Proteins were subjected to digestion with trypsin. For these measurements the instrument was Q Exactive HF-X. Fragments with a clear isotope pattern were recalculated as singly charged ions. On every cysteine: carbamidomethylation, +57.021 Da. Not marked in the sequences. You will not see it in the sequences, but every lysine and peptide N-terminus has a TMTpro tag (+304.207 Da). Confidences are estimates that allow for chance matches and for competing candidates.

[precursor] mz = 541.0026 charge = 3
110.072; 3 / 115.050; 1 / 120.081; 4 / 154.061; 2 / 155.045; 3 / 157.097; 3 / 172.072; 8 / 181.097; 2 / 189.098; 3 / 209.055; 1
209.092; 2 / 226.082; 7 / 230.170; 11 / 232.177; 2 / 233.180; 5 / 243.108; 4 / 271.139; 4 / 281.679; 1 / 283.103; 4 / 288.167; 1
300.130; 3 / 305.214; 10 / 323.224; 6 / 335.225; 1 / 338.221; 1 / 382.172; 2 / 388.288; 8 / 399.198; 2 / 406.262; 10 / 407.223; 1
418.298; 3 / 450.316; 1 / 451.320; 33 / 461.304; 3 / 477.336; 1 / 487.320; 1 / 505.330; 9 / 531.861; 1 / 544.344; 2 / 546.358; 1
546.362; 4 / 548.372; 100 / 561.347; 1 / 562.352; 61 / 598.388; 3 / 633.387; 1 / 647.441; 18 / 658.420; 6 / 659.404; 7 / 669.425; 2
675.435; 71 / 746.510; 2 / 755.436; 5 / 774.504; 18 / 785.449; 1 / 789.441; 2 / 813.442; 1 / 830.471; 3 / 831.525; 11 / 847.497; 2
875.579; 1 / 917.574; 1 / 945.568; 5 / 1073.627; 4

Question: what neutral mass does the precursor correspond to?
1619.986 Da, i.e. (m/z − 1.00728) × 3.

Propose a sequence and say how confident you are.
TVGIVGNQPK
ID confidence: firm

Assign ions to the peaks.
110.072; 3 n/a / 115.050; 1 n/a / 120.081; 4 n/a / 154.061; 2 n/a / 155.045; 3 n/a / 157.097; 3 internal-VG / 172.072; 8 internal-GN / 181.097; 2 n/a / 189.098; 3 n/a / 209.055; 1 n/a
209.092; 2 n/a / 226.082; 7 n/a / 230.170; 11 n/a / 232.177; 2 n/a / 233.180; 5 n/a / 243.108; 4 internal-NQ / 271.139; 4 internal-VGN / 281.679; 1 n/a / 283.103; 4 n/a / 288.167; 1 n/a
300.130; 3 internal-GNQ / 305.214; 10 cleaved tag / 323.224; 6 n/a / 335.225; 1 n/a / 338.221; 1 n/a / 382.172; 2 n/a / 388.288; 8 n/a / 399.198; 2 internal-VGNQ / 406.262; 10 b1 / 407.223; 1 n/a
418.298; 3 n/a / 450.316; 1 n/a / 451.320; 33 y1 / 461.304; 3 n/a / 477.336; 1 a2 / 487.320; 1 b2-H2O / 505.330; 9 b2 / 531.861; 1 n/a / 544.344; 2 b3-H2O / 546.358; 1 n/a
546.362; 4 n/a / 548.372; 100 y2 / 561.347; 1 n/a / 562.352; 61 b3 / 598.388; 3 n/a / 633.387; 1 n/a / 647.441; 18 a4 / 658.420; 6 y3-H2O / 659.404; 7 y3-NH3 / 669.425; 2 n/a
675.435; 71 b4 / 746.510; 2 a5 / 755.436; 5 n/a / 774.504; 18 b5 / 785.449; 1 n/a / 789.441; 2 n/a / 813.442; 1 n/a / 830.471; 3 y5-NH3 / 831.525; 11 b6 / 847.497; 2 y5
875.579; 1 n/a / 917.574; 1 a7 / 945.568; 5 b7 / 1073.627; 4 b8

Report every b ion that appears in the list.
b1, b2, b3, b4, b5, b6, b7 and b8.

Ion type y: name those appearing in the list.
y1, y2 and y5.

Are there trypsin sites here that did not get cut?
None were missed.

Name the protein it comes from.
Propionyl-CoA carboxylase beta chain, mitochondrial (PCCB, A0A9F2QA25), residues 351 to 360.